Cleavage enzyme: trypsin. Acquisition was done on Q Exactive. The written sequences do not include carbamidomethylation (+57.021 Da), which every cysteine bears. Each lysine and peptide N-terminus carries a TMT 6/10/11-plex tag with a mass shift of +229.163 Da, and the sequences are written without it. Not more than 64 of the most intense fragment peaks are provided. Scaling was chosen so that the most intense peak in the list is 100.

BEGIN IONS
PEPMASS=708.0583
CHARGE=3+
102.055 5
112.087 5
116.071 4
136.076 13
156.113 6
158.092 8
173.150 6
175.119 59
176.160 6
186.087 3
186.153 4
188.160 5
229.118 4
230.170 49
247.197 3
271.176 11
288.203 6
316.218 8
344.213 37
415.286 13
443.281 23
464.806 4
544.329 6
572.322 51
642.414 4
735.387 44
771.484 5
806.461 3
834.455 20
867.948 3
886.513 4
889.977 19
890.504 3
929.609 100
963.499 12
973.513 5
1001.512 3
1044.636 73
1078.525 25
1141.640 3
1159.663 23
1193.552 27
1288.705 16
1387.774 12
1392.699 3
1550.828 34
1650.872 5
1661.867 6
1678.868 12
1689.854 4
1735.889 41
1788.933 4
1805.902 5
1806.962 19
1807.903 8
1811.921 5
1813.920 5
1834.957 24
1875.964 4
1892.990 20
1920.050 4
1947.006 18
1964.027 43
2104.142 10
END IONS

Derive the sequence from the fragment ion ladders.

The precursor ion (m/z 708.0583, charge 3+) has a neutral mass of 2121.153 Da.

y series, reading in from the C-terminus, initial value water plus a proton (19.018):
y1 175.119: +156.101 = R
y2 288.203: +113.084 = L/I
y? 929.609: +641.406 = residues left unassigned
y? 1044.636: +115.027 = D
y? 1159.663: +115.027 = D
y? 1288.705: +129.042 = E
y? 1387.774: +99.069 = V
Gap from the last y ion to MH+: 734.39 = residues left unassigned

The b series goes from the N-terminus, and its starting value is a proton (1.007):
b1 344.213: +343.206 = N with the terminal +229.16
b2 443.281: +99.068 = V
b3 572.322: +129.041 = E
b4 735.387: +163.065 = Y
b5 834.455: +99.068 = V
b6 963.499: +129.044 = E
b7 1078.525: +115.026 = D
b8 1193.552: +115.027 = D
b10 1678.868: +485.316 = a mass that would fit K(+229.16) + Q
b11 1735.889: +57.021 = G
b12 1834.957: +99.068 = V
End of the b ladder to MH+ - H2O: 269.19 = a mass that would fit L/I + R

Partial sequence: NVEYVEDD[485.316]GVLR. L = Leu or Ile.

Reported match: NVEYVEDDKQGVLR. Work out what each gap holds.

The gap of 485.316 is K(tmt)Q, calculated 485.316.
The peptide's calculated mass is 2121.147 Da.

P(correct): 0.99
Fragment annotation: Imm-E at 102.06, Imm-R-NH3 at 112.09, Imm-Y at 136.08, y1-NH3 at 158.09, y1 at 175.12, int(QG) at 186.09, int(VE) at 229.12, intact tag at 230.17, y2-NH3 at 271.18, y2 at 288.20, a1 at 316.22, b1 at 344.21, a2 at 415.29, b2 at 443.28, a3 at 544.33, b3 at 572.32, int(KQGV) at 642.41, b4 at 735.39, a5 at 806.46, b5 at 834.46, y13++ at 889.98, y6 at 929.61, b6 at 963.50, y7 at 1044.64, b7 at 1078.53, y8 at 1159.66, b8 at 1193.55, y9 at 1288.71, y10 at 1387.77, a10 at 1650.87, b10 at 1678.87, b11 at 1735.89, a12 at 1806.96, b12 at 1834.96